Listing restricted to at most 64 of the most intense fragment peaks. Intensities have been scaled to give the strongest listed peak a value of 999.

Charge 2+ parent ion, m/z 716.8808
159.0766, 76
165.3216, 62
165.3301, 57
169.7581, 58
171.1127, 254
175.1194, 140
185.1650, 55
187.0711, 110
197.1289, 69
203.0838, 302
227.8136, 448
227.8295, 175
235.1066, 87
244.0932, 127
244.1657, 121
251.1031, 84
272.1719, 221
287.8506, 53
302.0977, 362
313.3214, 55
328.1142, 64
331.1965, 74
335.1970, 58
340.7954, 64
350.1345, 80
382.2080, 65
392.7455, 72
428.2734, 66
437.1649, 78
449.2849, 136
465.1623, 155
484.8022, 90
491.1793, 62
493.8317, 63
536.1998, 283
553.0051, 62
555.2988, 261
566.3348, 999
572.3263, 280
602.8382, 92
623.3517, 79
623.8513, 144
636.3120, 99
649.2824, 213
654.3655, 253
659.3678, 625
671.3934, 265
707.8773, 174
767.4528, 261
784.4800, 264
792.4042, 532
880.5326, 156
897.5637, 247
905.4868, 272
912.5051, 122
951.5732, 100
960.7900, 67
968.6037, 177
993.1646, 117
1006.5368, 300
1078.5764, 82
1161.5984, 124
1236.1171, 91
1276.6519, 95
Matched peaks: y10²⁺ 566.33, y12²⁺ 659.37, b3 302.10, b5 536.20, y5 572.33, y6 671.39, y7 784.48, y5-NH3 555.30, y7-NH3 767.45, y6-NH3 654.37, y8 897.56, y2 272.17, b6 649.28, y9 968.60, parent-H2O²⁺ 707.88, y8-NH3 880.53, b4 465.16, y11²⁺ 623.85, y1 175.12, y8²⁺ 449.28, b11 1161.60, b2 187.07, y9-NH3 951.57, y9²⁺ 484.80, internal YA 235.11, internal ADY 350.13, a4 437.16, a2 159.08, y7²⁺ 392.75, y3 428.27
Suggested sequence: DADYALLVGSRPR
Conf.: confident, 99%
Mods: none
Error: +0.0 ppm
Explained intensity: 60%
Cleavages seen: 11 of 12
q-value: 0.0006
Observed mass: 1431.747 Da
Residues whose order the peaks leave open: G9-S10

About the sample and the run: Cleavage enzyme: trypsin. The spectra were recorded on Orbitrap Exploris 240.